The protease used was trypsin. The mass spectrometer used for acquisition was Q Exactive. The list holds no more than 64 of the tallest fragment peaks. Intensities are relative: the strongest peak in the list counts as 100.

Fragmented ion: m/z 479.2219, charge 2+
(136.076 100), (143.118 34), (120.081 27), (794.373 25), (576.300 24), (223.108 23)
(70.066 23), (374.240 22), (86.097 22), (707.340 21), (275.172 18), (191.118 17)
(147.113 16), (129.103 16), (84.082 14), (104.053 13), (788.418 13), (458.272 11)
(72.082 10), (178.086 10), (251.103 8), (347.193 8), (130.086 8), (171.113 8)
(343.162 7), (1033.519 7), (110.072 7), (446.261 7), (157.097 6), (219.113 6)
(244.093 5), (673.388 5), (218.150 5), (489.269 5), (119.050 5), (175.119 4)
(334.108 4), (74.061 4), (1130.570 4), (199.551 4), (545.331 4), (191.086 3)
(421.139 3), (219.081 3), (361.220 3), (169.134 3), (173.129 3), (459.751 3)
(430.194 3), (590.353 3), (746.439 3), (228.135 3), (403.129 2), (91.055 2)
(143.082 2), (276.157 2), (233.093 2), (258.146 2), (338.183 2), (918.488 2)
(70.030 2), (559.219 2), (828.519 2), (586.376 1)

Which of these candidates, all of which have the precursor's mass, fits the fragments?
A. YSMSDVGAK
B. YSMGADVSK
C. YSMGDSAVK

Chosen: A (YSMSDVGAK). Count of matched b and y ions: 9 for A, 5 for B and 5 for C.

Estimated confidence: almost certain
Fragment ions: 72.082 [immonium V] | 84.082 [immonium K-NH3] | 104.053 [immonium M] | 129.103 [y(1)-H2O] | 130.086 [y(1)-NH3] | 136.076 [immonium Y] | 147.113 [y(1)] | 157.097 [int. VG] | 191.086 [int. SM-CO] | 218.150 [y(2)] | 219.081 [int. SM] | 223.108 [a(2)] | 228.135 [int. VGA] | 233.093 [b(2)-H2O] | 251.103 [b(2)] | 258.146 [y(3)-NH3] | 275.172 [y(3)] | 334.108 [int. MSD] | 343.162 [int. DVGA] | 374.240 [y(4)] | 421.139 [int. SMSD] | 489.269 [y(5)] | 576.300 [y(6)] | 707.340 [y(7)] | 794.373 [y(8)]